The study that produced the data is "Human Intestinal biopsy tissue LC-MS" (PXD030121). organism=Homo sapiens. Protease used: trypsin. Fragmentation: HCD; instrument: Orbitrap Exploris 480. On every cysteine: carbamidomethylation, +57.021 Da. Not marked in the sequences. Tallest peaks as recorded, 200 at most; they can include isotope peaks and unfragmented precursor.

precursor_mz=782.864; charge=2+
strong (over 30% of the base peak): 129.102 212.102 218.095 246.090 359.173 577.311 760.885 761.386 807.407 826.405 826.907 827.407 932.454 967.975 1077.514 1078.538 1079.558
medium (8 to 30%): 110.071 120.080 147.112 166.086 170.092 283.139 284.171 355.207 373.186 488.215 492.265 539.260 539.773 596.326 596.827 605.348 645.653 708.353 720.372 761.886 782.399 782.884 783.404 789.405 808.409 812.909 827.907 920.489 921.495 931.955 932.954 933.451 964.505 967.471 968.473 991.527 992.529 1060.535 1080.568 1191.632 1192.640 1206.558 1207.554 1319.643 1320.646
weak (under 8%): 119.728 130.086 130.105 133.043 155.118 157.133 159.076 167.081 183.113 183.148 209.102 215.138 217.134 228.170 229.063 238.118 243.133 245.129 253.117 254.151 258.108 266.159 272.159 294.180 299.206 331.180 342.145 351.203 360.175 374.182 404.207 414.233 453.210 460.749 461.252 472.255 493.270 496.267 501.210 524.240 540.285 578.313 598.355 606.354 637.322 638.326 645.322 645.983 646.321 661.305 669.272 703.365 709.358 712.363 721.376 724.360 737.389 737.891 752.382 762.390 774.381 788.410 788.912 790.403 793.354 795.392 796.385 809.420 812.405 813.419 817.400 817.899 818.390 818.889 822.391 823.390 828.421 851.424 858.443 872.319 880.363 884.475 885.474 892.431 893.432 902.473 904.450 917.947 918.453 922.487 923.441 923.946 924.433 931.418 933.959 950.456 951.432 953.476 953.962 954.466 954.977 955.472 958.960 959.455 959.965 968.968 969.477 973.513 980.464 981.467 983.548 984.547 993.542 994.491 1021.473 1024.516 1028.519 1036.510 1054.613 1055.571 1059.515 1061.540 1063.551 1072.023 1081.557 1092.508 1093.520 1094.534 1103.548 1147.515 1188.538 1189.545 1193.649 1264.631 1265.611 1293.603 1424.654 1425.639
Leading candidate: NMLEPSANMPWFK - 99%
Elemental formula: C71H105N17O19S2
Intensity explained: 25%
Backbone bonds with an ion: 10 of 12
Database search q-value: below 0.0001
Measured neutral mass: 1563.713 Da
What each peak is: [(120.08, "Imm-F"), (129.10, "y1-H2O"), (130.09, "y1-NH3"), (130.11, "y1-H2O isotope"), (147.11, "y1"), (218.10, "a2"), (229.06, "b2-NH3"), (246.09, "b2"), (294.18, "y2"), (331.18, "a3"), (342.15, "b3-NH3"), (359.17, "b3"), (360.18, "b3 isotope"), (488.22, "b4"), (501.21, "internal-PSANM"), (539.26, "y9²⁺"), (577.31, "y4"), (578.31, "y4 isotope"), (708.35, "y5"), (709.36, "y5 isotope"), (822.39, "y6"), (823.39, "y6 isotope"), (893.43, "y7"), (980.46, "y8"), (981.47, "y8 isotope"), (1059.52, "y9-H2O"), (1077.51, "y9"), (1188.54, "y10-H2O"), (1189.55, "y10-H2O isotope"), (1206.56, "y10"), (1207.55, "y10 isotope"), (1319.64, "y11"), (1320.65, "y11 isotope")]